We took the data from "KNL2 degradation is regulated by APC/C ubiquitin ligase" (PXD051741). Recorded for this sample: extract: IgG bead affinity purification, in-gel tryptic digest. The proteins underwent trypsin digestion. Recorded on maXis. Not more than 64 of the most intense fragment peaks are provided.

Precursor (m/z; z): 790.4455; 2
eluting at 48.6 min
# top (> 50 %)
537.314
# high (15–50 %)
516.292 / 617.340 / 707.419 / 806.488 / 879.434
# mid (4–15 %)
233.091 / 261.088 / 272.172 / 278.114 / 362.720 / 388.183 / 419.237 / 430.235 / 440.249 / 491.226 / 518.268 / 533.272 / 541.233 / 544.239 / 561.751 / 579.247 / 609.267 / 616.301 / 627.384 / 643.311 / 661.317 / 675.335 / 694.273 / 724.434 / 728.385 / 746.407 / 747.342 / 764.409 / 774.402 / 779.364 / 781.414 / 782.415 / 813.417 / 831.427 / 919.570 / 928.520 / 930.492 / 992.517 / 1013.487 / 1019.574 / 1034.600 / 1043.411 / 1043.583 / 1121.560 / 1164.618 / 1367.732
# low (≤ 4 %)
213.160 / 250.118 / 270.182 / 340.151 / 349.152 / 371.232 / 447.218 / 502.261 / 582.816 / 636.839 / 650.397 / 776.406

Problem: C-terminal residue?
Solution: Arginine (R)

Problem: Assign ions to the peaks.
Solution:
b2: 213.16
b3: 270.18
y2: 272.17
y5: 537.31
b6-H2O: 643.31
y6: 650.40
b6: 661.32
y7: 707.42
a7: 746.41
b7: 774.40
y8: 806.49
y9: 919.57
b9: 930.49
y10: 1034.60
b10: 1043.58
y13: 1367.73

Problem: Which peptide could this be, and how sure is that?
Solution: VLGEFDLVGIPPAPR 99%

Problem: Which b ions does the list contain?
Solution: b2, b3, b6, b7, b9 and b10.

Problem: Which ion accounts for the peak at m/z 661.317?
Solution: That peak, m/z 661.317, is b6: the first 6 residues (VLGEFD), charge 1+.